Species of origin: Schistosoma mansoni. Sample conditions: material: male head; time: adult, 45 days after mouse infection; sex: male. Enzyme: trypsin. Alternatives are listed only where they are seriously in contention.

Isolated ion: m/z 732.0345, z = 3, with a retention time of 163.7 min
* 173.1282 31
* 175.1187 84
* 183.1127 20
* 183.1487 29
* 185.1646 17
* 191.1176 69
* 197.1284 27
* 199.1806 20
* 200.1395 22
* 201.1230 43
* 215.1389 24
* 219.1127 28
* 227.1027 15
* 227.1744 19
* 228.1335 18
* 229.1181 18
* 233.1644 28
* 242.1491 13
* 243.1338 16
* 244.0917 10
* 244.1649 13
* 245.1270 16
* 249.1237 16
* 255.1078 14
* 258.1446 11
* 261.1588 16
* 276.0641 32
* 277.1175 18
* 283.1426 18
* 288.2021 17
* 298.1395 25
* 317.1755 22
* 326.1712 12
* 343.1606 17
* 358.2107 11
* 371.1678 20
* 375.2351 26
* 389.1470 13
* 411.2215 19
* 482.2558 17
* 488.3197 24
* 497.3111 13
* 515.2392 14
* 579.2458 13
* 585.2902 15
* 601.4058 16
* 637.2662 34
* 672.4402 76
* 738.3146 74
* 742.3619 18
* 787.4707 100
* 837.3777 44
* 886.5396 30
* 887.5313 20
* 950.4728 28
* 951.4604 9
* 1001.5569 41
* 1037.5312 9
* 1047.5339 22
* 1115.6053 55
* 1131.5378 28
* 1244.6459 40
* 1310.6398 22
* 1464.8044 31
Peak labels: y1 175.1187, y6 637.2662, y7 738.3146, y8 837.3777, y9 950.4728, b10 1131.5378
Call: FGDQVLEINDILVTGC(cam)SGTR, probability 0.90
Modified residues: carbamidomethylation on C16
Elemental formula: C93H152N26O33S
Monoisotopic mass: 2193.0736 Da
Share of listed intensity explained: 17%
Bonds covered: 6 of 19
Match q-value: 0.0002
Organism: Schistosoma mansoni
Order not fixed by the main ion series: F1-D10, G15-T19